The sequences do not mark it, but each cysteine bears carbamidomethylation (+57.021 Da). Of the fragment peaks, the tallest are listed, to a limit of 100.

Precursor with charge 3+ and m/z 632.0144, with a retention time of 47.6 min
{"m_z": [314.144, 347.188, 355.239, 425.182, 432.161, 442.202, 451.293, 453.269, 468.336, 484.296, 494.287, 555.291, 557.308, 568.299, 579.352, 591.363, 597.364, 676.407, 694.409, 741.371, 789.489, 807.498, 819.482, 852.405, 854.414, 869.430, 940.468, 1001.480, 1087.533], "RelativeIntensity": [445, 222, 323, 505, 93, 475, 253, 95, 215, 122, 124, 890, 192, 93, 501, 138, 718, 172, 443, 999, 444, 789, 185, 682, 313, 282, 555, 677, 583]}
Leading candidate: LRHTVSLFCNIQLHR (uncertain, 45%)
Measured neutral mass: 1893.021 Da
Matched peaks:
m/z 940.468: y7
m/z 1087.533: y8
m/z 694.409: b6
m/z 807.498: b7
m/z 494.287: internal RHTV

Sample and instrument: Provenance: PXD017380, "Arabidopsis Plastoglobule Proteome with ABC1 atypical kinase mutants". The sample was obtained from Arabidopsis thaliana. Recorded for this sample: strain: Col-0; time: 2.5 weeks growth; medium: soil, 16 hour photoperiod. Proteolytic enzyme: trypsin. Measurements were performed with Q Exactive as the instrument.